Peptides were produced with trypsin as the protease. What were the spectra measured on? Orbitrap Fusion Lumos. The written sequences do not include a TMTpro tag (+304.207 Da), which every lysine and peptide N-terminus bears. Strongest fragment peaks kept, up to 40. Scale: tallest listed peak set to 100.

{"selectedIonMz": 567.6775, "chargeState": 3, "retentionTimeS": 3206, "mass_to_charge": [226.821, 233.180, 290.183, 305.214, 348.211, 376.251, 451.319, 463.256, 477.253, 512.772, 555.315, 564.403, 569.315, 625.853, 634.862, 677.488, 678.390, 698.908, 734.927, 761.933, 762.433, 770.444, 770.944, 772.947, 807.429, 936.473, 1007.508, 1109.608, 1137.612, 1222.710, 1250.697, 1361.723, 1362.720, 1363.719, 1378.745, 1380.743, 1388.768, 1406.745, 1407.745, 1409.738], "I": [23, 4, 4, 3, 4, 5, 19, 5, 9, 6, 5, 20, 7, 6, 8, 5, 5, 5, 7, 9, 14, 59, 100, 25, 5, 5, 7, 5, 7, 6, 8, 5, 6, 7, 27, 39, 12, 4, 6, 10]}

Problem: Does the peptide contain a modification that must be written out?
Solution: No, none.

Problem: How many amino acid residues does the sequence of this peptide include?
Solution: 9 amino acid residues.

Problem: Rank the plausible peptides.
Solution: AYREEAIIK, 99%

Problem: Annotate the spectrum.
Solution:
305.21 → intact tag
348.21 → b3 2+
376.25 → b1
451.32 → y1
477.25 → b5 2+
512.77 → b6 2+
564.40 → y2
569.32 → b7 2+
625.85 → b8 2+
677.49 → y3
678.39 → b3-NH3
807.43 → b4-NH3
936.47 → b5-NH3
1007.51 → b6-NH3
1137.61 → b7
1222.71 → a8
1250.70 → b8

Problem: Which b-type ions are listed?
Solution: b1, b3, b5, b6, b7 and b8.

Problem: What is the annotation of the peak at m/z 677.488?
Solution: m/z 677.488 is y3: the last 3 residues (IIK), charge 1+.

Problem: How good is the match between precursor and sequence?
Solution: Using the theoretical m/z of 567.6779, one obtains an error of -0.7 ppm.

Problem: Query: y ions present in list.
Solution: y1, y2 and y3.